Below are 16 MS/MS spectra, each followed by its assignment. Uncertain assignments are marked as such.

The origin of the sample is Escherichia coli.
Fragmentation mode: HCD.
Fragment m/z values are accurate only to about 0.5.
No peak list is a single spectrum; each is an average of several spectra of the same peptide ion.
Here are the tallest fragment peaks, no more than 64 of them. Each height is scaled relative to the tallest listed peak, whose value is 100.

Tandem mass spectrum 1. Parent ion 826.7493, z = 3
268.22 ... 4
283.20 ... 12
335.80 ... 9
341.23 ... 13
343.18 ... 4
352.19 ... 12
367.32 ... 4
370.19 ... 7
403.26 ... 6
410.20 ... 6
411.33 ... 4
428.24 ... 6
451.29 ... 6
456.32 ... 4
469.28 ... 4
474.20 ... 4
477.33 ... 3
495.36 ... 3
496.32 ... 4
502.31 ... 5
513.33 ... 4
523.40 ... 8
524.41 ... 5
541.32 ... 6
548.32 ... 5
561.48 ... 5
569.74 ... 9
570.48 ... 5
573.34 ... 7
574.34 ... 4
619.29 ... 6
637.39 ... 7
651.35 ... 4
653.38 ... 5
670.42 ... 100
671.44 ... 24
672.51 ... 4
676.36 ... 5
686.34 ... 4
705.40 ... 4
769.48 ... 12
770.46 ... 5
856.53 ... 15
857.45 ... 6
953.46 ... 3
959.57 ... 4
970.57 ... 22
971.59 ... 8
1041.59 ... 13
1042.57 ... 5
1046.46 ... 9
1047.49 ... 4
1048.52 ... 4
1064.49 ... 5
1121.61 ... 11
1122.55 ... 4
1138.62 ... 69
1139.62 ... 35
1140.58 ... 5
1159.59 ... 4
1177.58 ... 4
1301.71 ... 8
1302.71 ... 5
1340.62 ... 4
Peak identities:
- 403.26: y3+
- 502.31: y4+
- 573.34: y5+
- 670.42: y6+
- 335.80: y6++
- 769.48: y7+
- 856.53: y8+
- 970.57: y9+
- 1041.59: y10+
- 1138.62: y11+
- 569.74: y11++
- 1301.71: y12+
- 651.35: y12++
- 343.18: b4+
- 474.20: b5+
- 637.39: b6+
- 1064.49: b10+
- 1177.58: b11+
- 1340.62: b12+
- 653.38: y6-NH3+
- 1121.61: y11-NH3+
- 456.32: b5-H2O+
- 619.29: b6-H2O+
- 1046.46: b10-H2O+
- 1159.59: b11-H2O+
- 671.44: y6+ M+1
- 770.46: y7+ M+1
- 857.45: y8+ M+1
- 971.59: y9+ M+1
- 1042.57: y10+ M+1
- 1122.55: y11-NH3+ M+1
- 1139.62: y11+ M+1
- 1302.71: y12+ M+1
Call: LAASMYPDQSLYPANSVPAVVER - 0.99
Modifications: none; Protein match: Isocitrate lyase (aceA, P0A9G6)

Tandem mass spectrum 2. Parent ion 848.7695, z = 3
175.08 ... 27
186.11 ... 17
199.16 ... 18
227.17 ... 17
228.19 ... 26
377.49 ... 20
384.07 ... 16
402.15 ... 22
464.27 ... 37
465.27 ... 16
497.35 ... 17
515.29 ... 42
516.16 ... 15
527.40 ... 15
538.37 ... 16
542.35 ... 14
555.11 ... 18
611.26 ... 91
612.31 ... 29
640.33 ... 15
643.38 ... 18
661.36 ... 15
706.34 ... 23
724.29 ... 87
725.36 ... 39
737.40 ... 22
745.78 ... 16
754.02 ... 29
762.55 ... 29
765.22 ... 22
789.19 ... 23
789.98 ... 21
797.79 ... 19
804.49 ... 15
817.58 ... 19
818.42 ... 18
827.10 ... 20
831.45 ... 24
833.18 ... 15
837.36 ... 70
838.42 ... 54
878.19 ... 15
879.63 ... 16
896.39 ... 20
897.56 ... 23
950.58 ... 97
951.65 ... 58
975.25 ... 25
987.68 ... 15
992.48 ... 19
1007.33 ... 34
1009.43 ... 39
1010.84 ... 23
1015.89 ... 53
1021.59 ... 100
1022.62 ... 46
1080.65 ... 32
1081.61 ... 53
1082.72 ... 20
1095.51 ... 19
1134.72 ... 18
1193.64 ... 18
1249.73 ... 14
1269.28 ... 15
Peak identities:
- 175.08: y1+
- 464.27: y4+
- 724.29: y6+
- 837.36: y7+
- 950.58: y8+
- 1021.59: y9+
- 1134.72: y10+
- 1249.73: y11+
- 831.45: y15++
- 1015.89: y19++
- 762.55: b15++
- 797.79: b16++
- 737.40: y13-H2O++
- 640.33: a7+
- 611.26: y5+ or b6+
- 465.27: y4+ M+1
- 725.36: y6+ M+1
- 951.65: y8+ M+1
- 1022.62: y9+ M+1
Call: IN(+0.98)VDAPGNTGLQNN(+0.98)LALLLFSSDR - 0.45; INVDAPGN(+0.98)TGLQNN(+0.98)LALLLFSSDR - 0.20; IN(+0.98)VDAPGN(+0.98)TGLQNNLALLLFSSDR - 0.10; IN(+0.98)VDAPGNTGLQN(+0.98)NLALLLFSSDR - 0.10
The peaks do not settle the modification site.

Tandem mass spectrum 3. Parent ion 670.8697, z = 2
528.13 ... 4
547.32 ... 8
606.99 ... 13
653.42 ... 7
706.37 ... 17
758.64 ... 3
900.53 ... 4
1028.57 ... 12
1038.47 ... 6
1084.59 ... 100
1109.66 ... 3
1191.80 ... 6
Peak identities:
- 547.32: y4+
- 1084.59: y9+
- 606.99: y10++
Call: AGKPLVVEAWDR - 0.90
Modifications: none; Protein match: Multidrug resistance protein MdtA (mdtA, P76397)

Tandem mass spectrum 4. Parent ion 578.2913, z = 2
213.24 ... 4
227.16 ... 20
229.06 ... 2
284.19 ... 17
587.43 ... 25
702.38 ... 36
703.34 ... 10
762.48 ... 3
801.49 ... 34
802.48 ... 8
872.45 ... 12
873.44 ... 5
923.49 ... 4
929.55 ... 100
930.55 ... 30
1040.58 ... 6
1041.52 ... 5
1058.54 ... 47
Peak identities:
- 587.43: y5+
- 702.38: y6+
- 801.49: y7+
- 872.45: y8+
- 929.55: y9+
- 1058.54: y10+
- 227.16: b2+
- 284.19: b3+
- 1040.58: y10-H2O+
- 703.34: y6+ M+1
- 802.48: y7+ M+1
- 873.44: y8+ M+1
- 930.55: y9+ M+1
Call: PEGAVDNGQLR - 0.99
Modifications: none; Protein match: Ketol-acid reductoisomerase (NADP(+)) (ilvC, P05793)

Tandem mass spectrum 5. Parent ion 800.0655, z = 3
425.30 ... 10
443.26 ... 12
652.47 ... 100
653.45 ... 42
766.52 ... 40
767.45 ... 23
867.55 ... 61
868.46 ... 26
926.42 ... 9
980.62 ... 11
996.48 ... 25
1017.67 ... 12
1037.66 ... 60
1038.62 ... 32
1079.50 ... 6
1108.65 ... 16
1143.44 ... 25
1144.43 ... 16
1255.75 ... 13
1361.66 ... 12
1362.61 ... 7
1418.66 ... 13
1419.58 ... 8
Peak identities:
- 652.47: y6+
- 766.52: y7+
- 867.55: y8+
- 980.62: y9+
- 1037.66: y10+
- 1108.65: y11+
- 1255.75: y12+
- 996.48: b10+
- 1143.44: b11+
- 1361.66: b13+
- 1418.66: b14+
- 425.30: y4-NH3+
- 653.45: y6+ M+1
- 767.45: y7+ M+1
- 868.46: y8+ M+1
- 1038.62: y10+ M+1
- 1144.43: b11+ M+1
- 1362.61: b13+ M+1
- 1419.58: b14+ M+1
Call: ASSIEHDGQAM(+15.99)FAGLTNPLPVAR - 0.90
Modifications: oxidation on M11; Protein match: Bifunctional protein TrpGD (trpGD, P00904)

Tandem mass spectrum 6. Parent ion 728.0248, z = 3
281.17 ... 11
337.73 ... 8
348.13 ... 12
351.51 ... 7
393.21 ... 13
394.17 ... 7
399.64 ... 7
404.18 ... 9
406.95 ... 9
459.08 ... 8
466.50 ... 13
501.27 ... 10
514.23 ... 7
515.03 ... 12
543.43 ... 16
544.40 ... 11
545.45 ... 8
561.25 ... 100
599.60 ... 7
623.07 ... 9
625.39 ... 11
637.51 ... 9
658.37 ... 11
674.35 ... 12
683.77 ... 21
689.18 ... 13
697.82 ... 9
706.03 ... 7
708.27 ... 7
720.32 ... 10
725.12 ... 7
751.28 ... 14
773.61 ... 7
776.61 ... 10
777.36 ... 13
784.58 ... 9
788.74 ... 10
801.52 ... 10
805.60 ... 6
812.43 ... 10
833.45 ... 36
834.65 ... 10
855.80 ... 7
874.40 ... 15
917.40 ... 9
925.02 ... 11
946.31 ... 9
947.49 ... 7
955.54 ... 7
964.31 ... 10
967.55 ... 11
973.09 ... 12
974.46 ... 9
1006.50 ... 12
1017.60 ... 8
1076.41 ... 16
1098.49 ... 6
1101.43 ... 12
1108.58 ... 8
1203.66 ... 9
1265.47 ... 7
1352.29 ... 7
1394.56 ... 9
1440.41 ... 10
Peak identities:
- 393.21: y3+
- 561.25: y5+
- 281.17: y5++
- 674.35: y6+
- 337.73: y6++
- 917.40: y8+
- 974.46: y9+
- 720.32: b7+
- 833.45: b8+
- 1265.47: b12+
- 1394.56: b13+
- 697.82: b13++
- 834.65: b8+ M+1
Call: IAPDHGEILFDGENIPAMSR - 0.99
Modifications: none; Protein match: Intermembrane phospholipid transport system ATP-binding protein MlaF (mlaF, P63386)

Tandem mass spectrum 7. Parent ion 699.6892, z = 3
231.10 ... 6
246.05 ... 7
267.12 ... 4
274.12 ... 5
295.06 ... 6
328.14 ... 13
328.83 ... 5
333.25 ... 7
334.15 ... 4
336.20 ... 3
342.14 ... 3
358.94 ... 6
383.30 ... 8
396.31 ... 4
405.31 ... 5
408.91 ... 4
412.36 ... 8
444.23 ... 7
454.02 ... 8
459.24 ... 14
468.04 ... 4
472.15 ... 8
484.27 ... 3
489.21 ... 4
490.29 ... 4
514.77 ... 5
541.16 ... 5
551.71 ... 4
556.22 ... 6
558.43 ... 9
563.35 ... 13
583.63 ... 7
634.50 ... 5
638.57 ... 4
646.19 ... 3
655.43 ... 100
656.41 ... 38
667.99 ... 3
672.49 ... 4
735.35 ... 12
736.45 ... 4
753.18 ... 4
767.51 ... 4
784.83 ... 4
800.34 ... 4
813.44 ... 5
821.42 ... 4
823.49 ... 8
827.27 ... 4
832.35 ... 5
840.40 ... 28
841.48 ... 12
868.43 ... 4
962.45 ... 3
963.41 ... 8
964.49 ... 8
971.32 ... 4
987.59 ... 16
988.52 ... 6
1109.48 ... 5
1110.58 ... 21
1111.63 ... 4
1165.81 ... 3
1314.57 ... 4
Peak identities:
- 246.05: y2+
- 459.24: y4+
- 558.43: y5+
- 655.43: y6+
- 840.40: y8+
- 987.59: y9+
- 231.10: b2+
- 735.35: b6+
- 832.35: b7+
- 963.41: b8+
- 1110.58: b9+
- 1314.57: b11+
- 342.14: b3-NH3+
- 328.14: y3-NH3+ or y6++
- 656.41: y6+ M+1
- 736.45: b6+ M+1
- 841.48: y8+ M+1
- 988.52: y9+ M+1
- 1111.63: b9+ M+1
Call: N(+0.98)DQL(+6.02)KEPMFFGQPVNVAR - 0.99
Modifications: deamidation on N1 and a heavy SILAC label on L4; Protein match: Ribonucleoside-diphosphate reductase 1 subunit beta (nrdB, P69924)

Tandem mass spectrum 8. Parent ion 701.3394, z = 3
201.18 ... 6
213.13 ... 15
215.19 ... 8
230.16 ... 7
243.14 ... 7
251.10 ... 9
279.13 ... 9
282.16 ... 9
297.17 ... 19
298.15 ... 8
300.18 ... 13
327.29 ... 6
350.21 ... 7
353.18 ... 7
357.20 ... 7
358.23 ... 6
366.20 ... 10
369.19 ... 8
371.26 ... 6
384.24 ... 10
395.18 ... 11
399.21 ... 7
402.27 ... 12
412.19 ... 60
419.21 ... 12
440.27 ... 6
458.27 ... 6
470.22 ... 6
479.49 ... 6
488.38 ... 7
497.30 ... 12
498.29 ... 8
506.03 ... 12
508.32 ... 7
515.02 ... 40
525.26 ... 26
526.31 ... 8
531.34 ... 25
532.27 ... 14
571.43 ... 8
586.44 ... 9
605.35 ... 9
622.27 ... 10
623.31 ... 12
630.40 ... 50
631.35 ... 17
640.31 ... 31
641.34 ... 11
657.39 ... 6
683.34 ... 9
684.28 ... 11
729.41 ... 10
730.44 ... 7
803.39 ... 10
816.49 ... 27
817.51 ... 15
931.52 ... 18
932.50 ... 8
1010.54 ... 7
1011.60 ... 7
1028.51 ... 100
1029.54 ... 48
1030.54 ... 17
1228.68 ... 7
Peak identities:
- 402.27: y3+
- 531.34: y4+
- 630.40: y5+
- 729.41: y6+
- 816.49: y7+
- 931.52: y8+
- 1028.51: y9+
- 515.02: y9++
- 571.43: y10++
- 1228.68: y11+
- 297.17: b3+
- 412.19: b4+
- 525.26: b5+
- 640.31: b6+
- 803.39: b7+
- 586.44: b11++
- 384.24: y3-H2O+
- 1010.54: y9-H2O+
- 506.03: y9-H2O++
- 279.13: b3-H2O+
- 395.18: b4-NH3+
- 508.32: b5-NH3+
- 622.27: b6-H2O+
- 623.31: b6-NH3+
- 497.30: a5+
- 526.31: b5+ M+1
- 631.35: y5+ M+1
- 641.34: b6+ M+1
- 817.51: y7+ M+1
- 932.50: y8+ M+1
- 1029.54: y9+ M+1
Call: Q(-17.03)ANDLDYASLPDSVVEQVR - 0.99
Modifications: cyclisation to pyroglutamate on Q1; Protein match: Phosphate-binding protein PstS (pstS, P0AG82)

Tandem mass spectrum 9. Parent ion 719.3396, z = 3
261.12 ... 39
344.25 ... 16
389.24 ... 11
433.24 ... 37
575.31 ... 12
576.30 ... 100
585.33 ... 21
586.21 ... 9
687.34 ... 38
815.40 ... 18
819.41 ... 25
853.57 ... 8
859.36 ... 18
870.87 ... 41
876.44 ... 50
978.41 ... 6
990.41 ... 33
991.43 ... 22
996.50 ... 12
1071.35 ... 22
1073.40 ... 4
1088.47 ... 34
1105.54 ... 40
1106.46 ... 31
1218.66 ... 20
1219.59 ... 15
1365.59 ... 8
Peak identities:
- 576.30: y5+
- 819.41: y7+
- 876.44: y8+
- 990.41: y9+
- 1105.54: y10+
- 1218.66: y11+
- 1365.59: y12+
- 344.25: y2-NH3+
- 687.34: y6-H2O+
- 859.36: y8-NH3+
- 1088.47: y10-NH3+
- 585.33: b6-H2O+
- 586.21: b6-H2O+ M+1
- 991.43: y9+ M+1
- 1106.46: y10+ M+1
- 1219.59: y11+ M+1
Call: GIPYATSTFLDNGNEGSAWR - 0.90
Modifications: none

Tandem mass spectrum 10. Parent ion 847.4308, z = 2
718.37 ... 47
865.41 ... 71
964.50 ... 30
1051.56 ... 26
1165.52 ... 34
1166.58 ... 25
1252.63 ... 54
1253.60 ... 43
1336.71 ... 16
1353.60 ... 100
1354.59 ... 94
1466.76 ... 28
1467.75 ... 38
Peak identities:
- 718.37: y7+
- 865.41: y8+
- 964.50: y9+
- 1051.56: y10+
- 1165.52: y11+
- 1252.63: y12+
- 1353.60: y13+
- 1466.76: y14+
- 1336.71: y13-NH3+
- 1166.58: y11+ M+1
- 1253.60: y12+ M+1
- 1354.59: y13+ M+1
Call: NLLTSNSVFWAEGGAK - 0.99
Modifications: none; Protein match: Lipophilic envelope-spanning tunnel protein B (letB, P76272)

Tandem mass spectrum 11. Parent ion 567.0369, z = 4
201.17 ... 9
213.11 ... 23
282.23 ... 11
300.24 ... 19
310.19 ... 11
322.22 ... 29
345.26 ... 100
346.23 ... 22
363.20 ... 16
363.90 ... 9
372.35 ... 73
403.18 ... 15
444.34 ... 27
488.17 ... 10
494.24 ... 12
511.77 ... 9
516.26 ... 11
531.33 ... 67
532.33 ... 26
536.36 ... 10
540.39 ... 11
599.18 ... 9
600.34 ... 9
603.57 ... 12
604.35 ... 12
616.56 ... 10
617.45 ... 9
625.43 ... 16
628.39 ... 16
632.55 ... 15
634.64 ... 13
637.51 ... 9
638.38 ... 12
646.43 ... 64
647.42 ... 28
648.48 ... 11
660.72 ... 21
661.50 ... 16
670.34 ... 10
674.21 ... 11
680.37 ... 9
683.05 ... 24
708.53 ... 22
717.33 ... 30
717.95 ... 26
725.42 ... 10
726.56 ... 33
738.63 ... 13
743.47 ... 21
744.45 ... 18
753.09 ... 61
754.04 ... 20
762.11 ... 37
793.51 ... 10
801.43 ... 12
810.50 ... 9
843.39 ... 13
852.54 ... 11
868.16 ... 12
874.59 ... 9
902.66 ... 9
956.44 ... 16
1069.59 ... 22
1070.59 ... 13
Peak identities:
- 345.26: y3+
- 444.34: y4+
- 531.33: y5+
- 646.43: y6+
- 743.47: y7+
- 372.35: y7++
- 599.18: y12++
- 793.51: y15++
- 322.22: b3+
- 494.24: b5+
- 680.37: b7+
- 843.39: b8+
- 956.44: b9+
- 1069.59: b10+
- 632.55: b12++
- 683.05: b13++
- 726.56: b14++
- 762.11: b15++
- 810.50: b16++
- 868.16: b17++
- 628.39: y6-H2O+
- 725.42: y7-H2O+
- 753.09: b15-H2O++
- 801.43: b16-H2O++
- 902.66: b18-H2O++
- 532.33: y5+ M+1
- 647.42: y6+ M+1
- 1070.59: b10+ M+1
Call: LAHGN(+0.98)GEYLIHGTSAPDSVGLR - 0.99
Modifications: deamidation on N5; Protein match: Probable L,D-transpeptidase YnhG (ynhG, P76193)

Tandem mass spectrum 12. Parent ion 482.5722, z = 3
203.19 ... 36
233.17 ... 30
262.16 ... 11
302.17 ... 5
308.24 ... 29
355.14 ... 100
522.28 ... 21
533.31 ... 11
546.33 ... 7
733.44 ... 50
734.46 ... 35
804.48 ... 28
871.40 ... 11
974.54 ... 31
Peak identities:
- 804.48: y6+
- 974.54: y8+
- 355.14: b3-H2O+
Call: EENVIGHYITDR - 0.60

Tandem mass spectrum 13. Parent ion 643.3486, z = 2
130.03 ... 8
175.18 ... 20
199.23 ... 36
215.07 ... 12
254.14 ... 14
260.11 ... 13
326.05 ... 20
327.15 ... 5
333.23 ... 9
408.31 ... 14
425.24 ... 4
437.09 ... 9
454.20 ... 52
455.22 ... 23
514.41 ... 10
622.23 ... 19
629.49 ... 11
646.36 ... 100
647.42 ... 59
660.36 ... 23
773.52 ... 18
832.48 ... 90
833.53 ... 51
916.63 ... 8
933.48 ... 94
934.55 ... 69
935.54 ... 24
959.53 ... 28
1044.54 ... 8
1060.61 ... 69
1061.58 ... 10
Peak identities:
- 175.18: y1+
- 646.36: y6+
- 832.48: y7+
- 933.48: y8+
- 454.20: b5+
- 916.63: y8-NH3+
- 437.09: b5-NH3+
- 622.23: b6-H2O+
- 833.53: y7+ M+1
- 934.55: y8+ M+1
Call: Q(-17.03)AGITWSGTLLR - 0.90
Modifications: cyclisation to pyroglutamate on Q1; Protein match: D-alanyl-D-alanine carboxypeptidase DacB (dacB, P24228)

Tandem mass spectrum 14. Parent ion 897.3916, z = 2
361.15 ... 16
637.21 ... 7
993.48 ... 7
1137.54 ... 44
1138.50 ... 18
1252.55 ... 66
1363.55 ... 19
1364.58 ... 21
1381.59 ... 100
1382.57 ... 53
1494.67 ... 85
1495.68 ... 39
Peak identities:
- 361.15: y3+
- 1137.54: y10+
- 1252.55: y11+
- 1381.59: y12+
- 1494.67: y13+
- 1363.55: y12-H2O+
- 1364.58: y12-NH3+
- 1138.50: y10+ M+1
- 1382.57: y12+ M+1
- 1495.68: y13+ M+1
Call: IWIEDQSTNC(+57.02)GEN(+0.98)AR - 0.70; IWIEDQSTN(+0.98)C(+57.02)GENAR - 0.20
The peaks do not settle the modification site.
Protein match: Protein YdcF (ydcF, P34209)

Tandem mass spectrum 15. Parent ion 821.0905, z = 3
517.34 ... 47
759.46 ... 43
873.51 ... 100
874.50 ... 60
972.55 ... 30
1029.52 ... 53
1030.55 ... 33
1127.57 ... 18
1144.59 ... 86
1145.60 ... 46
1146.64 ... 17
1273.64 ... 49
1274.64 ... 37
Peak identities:
- 517.34: y4+
- 759.46: y6+
- 873.51: y7+
- 972.55: y8+
- 1029.52: y9+
- 1144.59: y10+
- 1273.64: y11+
- 1127.57: y10-NH3+
- 874.50: y7+ M+1
- 1030.55: y9+ M+1
- 1145.60: y10+ M+1
- 1274.64: y11+ M+1
Call: LAQFTSLQADLEN(+0.98)GVNLEQTIR - 0.85; LAQFTSLQADLENGVN(+0.98)LEQTIR - 0.05
The peaks do not settle the modification site.
Modifications: deamidation on N13; Protein match: Formate acetyltransferase 1 (pflB, P09373)

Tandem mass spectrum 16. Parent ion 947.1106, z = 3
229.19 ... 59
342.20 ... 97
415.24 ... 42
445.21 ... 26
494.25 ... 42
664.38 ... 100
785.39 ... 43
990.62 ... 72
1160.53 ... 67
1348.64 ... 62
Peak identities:
- 785.39: y7+
- 1160.53: y10+
- 1348.64: y12+
Call: EDLTALDFVTIDSASTEDMDDAL(+6.02)FAK - 0.60